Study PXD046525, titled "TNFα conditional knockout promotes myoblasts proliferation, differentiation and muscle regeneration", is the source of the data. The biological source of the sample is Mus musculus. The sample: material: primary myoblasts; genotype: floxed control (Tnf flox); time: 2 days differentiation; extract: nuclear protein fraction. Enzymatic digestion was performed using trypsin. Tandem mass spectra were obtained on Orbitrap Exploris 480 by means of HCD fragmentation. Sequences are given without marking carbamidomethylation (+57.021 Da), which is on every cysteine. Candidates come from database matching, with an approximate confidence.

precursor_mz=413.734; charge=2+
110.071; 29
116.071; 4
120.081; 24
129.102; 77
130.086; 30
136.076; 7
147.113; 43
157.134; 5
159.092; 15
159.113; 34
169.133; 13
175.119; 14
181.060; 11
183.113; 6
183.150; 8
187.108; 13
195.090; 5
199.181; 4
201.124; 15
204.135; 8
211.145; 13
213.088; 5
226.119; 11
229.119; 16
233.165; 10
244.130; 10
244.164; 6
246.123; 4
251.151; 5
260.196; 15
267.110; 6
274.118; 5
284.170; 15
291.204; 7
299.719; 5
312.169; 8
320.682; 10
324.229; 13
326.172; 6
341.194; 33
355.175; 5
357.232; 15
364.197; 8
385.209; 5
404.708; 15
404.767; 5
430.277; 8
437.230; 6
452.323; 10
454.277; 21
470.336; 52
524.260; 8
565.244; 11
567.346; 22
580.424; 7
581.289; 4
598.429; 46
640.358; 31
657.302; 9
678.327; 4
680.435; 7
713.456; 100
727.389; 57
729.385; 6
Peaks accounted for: 147.113 is y1, 204.135 is y2, 341.194 is y3, 454.277 is y4, 640.358 is y5, 320.682 is y5²⁺, 727.389 is y6, 364.197 is y6²⁺, 187.108 is b2, 312.169 is b5²⁺, 129.102 is y1-H2O, 130.086 is y1-NH3, 355.175 is b3-H2O, 159.113 is a2, 437.230 is int. WIH, 524.260 is int. SWIH, 110.071 is imm. H, 159.092 is imm. W
Ranking: {"VSWIHGK": 0.99}
Modified residues: none
Chemical formula: C39H59N11O9
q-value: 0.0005
Protein match: Scavenger receptor class F member 2 (Scarf2, P59222)
Residues: 657-663
Species: Mus musculus
Order taken from the database: none
Probable co-eluting peptide: IDKPILK (2+, m/z 413.77): 229.119 is b2, 260.196 is y2, 470.336 is y4, 598.429 is y5, 680.435 is b6, 713.456 is y6